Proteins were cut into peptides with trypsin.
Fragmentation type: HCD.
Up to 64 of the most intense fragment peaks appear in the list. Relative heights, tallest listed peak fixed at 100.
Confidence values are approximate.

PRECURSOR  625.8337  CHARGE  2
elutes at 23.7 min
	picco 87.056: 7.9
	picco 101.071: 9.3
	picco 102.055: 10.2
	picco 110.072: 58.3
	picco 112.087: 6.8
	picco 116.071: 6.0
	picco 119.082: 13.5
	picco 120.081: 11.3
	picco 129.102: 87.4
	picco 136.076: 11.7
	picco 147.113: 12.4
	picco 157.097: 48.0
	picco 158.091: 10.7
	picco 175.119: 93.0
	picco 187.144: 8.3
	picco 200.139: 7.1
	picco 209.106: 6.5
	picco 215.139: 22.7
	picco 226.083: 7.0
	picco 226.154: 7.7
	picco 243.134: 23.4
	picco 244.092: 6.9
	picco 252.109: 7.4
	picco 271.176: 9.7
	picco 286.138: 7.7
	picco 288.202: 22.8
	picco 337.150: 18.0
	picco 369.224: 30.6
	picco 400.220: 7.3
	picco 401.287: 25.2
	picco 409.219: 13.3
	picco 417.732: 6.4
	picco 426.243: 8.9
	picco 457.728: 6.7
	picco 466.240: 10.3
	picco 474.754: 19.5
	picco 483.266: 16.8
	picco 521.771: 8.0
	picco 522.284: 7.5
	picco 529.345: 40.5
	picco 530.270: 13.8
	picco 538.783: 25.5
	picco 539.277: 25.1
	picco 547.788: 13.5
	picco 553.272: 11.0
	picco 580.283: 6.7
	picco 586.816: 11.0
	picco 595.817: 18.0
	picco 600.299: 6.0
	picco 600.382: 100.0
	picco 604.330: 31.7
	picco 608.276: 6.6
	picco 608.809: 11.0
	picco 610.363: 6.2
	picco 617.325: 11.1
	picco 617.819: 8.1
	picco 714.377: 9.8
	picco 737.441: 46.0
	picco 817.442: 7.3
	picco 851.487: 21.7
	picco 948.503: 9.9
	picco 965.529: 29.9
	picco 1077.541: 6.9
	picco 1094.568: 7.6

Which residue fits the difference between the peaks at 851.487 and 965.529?
Gap 114.042: asparagine (N), residue mass 114.043.

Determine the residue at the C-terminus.
Arginine (R)

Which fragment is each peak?
m/z 175.12: y1 +R
m/z 288.20: y2 +L
m/z 401.29: y3 +L
m/z 529.35: y4 +Q
m/z 600.38: y5 +A
m/z 737.44: y6 +H
m/z 369.22: y6²⁺
m/z 851.49: y7 +N
m/z 426.24: y7²⁺
m/z 965.53: y8 +N
m/z 483.27: y8²⁺
m/z 1094.57: y9 +E
m/z 547.79: y9²⁺
m/z 157.10: b1 +[Carbamyl]-L
m/z 286.14: b2 +E
m/z 538.78: b9²⁺
m/z 158.09: y1-NH3
m/z 271.18: y2-NH3
m/z 417.73: y7-NH3²⁺
m/z 948.50: y8-NH3
m/z 474.75: y8-NH3²⁺
m/z 1077.54: y9-NH3
m/z 539.28: y9-NH3²⁺
m/z 129.10: a1
m/z 617.33: p-NH3²⁺
m/z 226.08: EN-H2O internal
m/z 244.09: EN internal
m/z 252.11: NH internal
m/z 87.06: immonium N
m/z 101.07: immonium Q
m/z 102.06: immonium E
m/z 110.07: immonium H
m/z 112.09: immonium R-NH3

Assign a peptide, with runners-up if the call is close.
- [Carbamyl]-LENNHAQLLR | 99%

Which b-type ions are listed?
b1, b2 and b9.